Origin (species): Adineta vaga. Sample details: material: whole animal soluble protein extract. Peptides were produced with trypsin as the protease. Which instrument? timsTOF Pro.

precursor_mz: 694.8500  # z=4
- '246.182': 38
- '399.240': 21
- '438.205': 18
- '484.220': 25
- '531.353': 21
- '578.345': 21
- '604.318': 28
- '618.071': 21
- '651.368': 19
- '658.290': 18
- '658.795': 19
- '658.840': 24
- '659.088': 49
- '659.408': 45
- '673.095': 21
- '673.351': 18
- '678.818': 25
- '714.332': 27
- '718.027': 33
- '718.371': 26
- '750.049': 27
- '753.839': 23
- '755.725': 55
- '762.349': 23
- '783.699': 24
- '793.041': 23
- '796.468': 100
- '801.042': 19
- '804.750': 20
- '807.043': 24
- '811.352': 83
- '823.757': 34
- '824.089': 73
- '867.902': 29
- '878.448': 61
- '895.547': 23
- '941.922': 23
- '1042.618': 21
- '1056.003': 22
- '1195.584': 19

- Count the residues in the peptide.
  24 residues in total.

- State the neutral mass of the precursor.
  It comes to 2775.371 Da, via (m/z − 1.00728) × 4.

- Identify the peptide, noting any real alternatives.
  1) SGYGFIHREDTNEDIFVHQTAIVK: 0.99

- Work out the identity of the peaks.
  246.182 y(2) +VK, 531.353 y(5) +TAI, 659.408 y(6) +Q, 796.468 y(7) +H, 895.547 y(8) +V, 1042.618 y(9) +F, 578.345 y(10)^2 +I, 718.027 y(18)^3, 755.725 y(19)^3 +I, 804.750 y(20)^3 +F, 823.757 y(21)^3 +G, 618.071 y(21)^4, 658.840 y(22)^4 +Y, 673.095 y(23)^4 +G, 762.349 b(7), 753.839 b(13)^2, 811.352 b(14)^2 +D, 867.902 b(15)^2 +I, 659.088 y(22)^4 M+1, 673.351 y(23)^4 M+1, 824.089 y(21)^3 M+1